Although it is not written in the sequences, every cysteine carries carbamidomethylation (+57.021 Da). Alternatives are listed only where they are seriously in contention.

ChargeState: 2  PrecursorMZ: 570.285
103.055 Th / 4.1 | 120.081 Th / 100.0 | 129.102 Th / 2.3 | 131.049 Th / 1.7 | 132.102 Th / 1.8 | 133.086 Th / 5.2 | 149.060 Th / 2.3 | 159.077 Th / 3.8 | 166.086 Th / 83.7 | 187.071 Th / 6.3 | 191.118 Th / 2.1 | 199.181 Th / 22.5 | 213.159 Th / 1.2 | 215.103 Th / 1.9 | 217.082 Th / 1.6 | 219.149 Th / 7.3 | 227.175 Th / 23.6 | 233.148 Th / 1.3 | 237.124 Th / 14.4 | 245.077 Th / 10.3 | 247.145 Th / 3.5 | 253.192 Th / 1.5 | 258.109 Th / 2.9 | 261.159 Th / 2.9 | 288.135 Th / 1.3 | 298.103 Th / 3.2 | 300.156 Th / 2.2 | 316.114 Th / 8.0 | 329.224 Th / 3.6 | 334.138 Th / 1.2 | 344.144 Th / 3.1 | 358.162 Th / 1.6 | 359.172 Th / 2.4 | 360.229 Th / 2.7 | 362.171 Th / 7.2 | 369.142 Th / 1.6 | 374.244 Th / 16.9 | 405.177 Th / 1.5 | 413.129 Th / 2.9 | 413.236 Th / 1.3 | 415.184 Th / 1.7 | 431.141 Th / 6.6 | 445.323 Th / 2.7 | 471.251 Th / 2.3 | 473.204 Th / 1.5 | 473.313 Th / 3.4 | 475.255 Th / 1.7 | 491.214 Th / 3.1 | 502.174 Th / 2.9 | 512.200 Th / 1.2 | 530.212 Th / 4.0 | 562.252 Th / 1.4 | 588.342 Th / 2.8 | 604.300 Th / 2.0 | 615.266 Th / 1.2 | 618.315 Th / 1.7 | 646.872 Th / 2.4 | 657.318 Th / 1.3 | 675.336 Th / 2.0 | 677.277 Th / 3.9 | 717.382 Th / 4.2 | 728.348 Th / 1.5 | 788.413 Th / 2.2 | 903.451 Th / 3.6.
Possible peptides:
1) LLFVDEADAF (99%)
PTMs: none; Chemical formula: C54H78N10O17; Explained intensity: 83%; Bond coverage: 8 of 9; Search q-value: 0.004; Measured neutral mass: 1138.555 Da; Residues whose order the peaks leave open: none
Ions assigned: Imm-F = 120.081, AD-CO internal = 159.077, y1 = 166.086, AD internal = 187.071, a2 = 199.181, VD internal = 215.103, DE-CO internal = 217.082, FV-CO internal = 219.149, b2 = 227.175, y2 = 237.124, DE internal = 245.077, FV internal = 247.145, ADA internal = 258.109, LF internal = 261.159, DEA-H2O internal = 298.103, DEA internal = 316.114, y3-H2O = 334.138, VDE internal = 344.144, LFV internal = 360.229, FVD internal = 362.171, b3 = 374.244, y4-H2O = 405.177, VDEA internal = 415.184, DEAD internal = 431.141, b4 = 473.313, LFVD internal = 475.255, FVDE internal = 491.214, b5 = 588.342, b6 = 717.382, b7 = 788.413, b8 = 903.451

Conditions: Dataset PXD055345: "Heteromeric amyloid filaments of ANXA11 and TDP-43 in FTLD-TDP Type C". Taxonomy: Homo sapiens. Enzymatic digestion was performed using chymotrypsin. Instrument: Q Exactive Plus, HCD.